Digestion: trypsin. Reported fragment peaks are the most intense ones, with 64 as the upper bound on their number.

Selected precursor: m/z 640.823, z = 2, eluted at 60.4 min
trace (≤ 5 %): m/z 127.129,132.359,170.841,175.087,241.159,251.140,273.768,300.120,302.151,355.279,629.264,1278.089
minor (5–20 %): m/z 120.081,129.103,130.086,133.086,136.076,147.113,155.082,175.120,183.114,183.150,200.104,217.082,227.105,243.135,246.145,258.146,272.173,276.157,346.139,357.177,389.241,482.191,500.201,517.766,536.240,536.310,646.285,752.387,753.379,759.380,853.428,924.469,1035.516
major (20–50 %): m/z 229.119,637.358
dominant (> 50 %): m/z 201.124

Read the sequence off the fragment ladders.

The precursor appears at m/z 640.823 with charge 2+; its neutral mass is 1279.631 Da.

From the C-terminus, the y series, with water plus one proton (19.018) as its origin:
y1 147.113: +128.095 = K
y2 276.157: +129.044 = E
y3 389.241: +113.084 = L/I
y4 536.310: +147.069 = F
y5 637.358: +101.048 = T
y6 752.387: +115.029 = D
y7 853.428: +101.041 = T
y8 924.469: +71.041 = A
The gap from the last y ion to the whole peptide (MH+) is 356.17, which corresponds to a gap (residues unknown)

b fragments, read from the N-terminus, starting with one proton (1.007):
b2 229.119: +228.112 = a gap (could be D + L/I, or E + V, or M + P, in either order)
b3 357.177: +128.058 = Q

Together the steps give [228.112 Da]QATDTFLEK, with each open stretch written as its mass. Leu and Ile weigh the same, so both are written L.

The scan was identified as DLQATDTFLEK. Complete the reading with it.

228.112 = DL (calculated 228.111)
Total: 1279.630 Da calculated, 1279.631 Da from the precursor.

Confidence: secure, 99%
Ion assignments: 147.113 is y1 | 276.157 is y2 | 389.241 is y3 | 536.310 is y4 | 637.358 is y5 | 752.387 is y6 | 853.428 is y7 | 924.469 is y8 | 229.119 is b2 | 357.177 is b3 | 129.103 is y1-H2O | 130.086 is y1-NH3 | 258.146 is y2-H2O | 517.766 is y9-H2O^2 | 201.124 is a2 | 200.104 is QA internal | 217.082 is TD internal | 243.135 is LE internal | 120.081 is imm F